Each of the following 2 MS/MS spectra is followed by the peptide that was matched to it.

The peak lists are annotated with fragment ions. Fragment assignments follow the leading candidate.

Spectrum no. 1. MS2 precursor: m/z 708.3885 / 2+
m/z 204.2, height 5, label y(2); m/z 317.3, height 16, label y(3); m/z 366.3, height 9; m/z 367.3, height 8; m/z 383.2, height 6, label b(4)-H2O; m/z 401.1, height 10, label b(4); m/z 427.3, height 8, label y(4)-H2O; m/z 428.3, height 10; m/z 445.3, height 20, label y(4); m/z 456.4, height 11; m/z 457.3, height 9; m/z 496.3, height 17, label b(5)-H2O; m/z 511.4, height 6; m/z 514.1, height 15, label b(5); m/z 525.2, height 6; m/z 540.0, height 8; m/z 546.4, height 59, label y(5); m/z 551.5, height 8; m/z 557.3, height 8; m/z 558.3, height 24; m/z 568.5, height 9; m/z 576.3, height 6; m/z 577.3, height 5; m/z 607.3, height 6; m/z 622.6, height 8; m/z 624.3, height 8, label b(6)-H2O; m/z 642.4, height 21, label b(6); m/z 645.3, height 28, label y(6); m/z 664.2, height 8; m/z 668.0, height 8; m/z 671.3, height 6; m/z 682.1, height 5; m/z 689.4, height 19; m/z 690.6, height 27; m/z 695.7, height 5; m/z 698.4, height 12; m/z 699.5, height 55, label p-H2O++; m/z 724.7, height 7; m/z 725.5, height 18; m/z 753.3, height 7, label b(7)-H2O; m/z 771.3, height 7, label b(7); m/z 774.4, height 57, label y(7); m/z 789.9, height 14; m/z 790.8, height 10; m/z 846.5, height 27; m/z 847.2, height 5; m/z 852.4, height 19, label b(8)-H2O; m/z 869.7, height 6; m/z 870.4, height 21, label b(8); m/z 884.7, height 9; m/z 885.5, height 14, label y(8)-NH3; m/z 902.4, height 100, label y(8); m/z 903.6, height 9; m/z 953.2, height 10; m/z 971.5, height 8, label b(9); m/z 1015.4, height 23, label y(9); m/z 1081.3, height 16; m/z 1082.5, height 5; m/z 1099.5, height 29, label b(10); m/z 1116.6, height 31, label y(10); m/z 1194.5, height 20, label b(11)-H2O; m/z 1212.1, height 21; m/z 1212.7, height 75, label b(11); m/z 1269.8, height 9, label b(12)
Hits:
1. IGETLQEVTQIGK [confident]

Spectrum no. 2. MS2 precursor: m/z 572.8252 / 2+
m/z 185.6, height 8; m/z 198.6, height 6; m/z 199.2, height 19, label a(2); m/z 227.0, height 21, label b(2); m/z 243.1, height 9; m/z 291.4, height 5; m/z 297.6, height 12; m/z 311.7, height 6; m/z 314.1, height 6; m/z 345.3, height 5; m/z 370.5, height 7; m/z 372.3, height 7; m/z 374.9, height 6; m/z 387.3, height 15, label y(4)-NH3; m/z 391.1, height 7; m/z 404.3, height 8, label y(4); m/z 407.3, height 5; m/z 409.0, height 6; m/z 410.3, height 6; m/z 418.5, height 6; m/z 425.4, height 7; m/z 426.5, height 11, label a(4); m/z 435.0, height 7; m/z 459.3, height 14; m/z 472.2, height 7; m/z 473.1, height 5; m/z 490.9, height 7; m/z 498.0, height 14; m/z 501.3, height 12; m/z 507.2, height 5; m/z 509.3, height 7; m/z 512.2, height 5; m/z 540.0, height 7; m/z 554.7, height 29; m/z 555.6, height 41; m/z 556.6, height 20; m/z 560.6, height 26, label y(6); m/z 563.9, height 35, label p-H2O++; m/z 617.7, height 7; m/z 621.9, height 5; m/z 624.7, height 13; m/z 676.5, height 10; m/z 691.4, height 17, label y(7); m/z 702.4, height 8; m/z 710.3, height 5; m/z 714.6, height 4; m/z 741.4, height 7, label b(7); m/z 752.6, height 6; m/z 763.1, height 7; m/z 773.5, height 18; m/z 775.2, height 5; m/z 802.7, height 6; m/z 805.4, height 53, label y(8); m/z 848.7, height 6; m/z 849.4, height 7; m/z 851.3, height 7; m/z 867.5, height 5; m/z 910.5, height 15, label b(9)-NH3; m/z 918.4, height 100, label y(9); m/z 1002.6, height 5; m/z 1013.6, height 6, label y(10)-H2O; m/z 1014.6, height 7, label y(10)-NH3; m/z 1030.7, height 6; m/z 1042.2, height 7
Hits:
1. IILNMGVGEAK [confident]

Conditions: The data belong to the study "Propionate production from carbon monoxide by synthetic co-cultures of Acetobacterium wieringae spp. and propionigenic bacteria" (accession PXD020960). Organisms in this study: Acetobacterium wieringae and Anaerotignum neopropionicum DSM 3847. Sample conditions: strain: Acetobacterium wieringae strain JM + Anaerotignum neopropionicum DSM 3847; material: cell pellet; treatment: carbon monoxide with 20 mM acetate; medium: basal medium with 1 mM formate, 0.1 g/L yeast extract, 20 mM acetate, CO/N2/CO2 (50:30:20) headspace; time: day 15; extract: SDS lysate, in-gel trypsin digest; fraction: gel slice 3. Enzyme: trypsin. MS/MS on LTQ Orbitrap, fragmentation by CID. Low-resolution MS/MS; allow 0.5 m/z on fragment masses.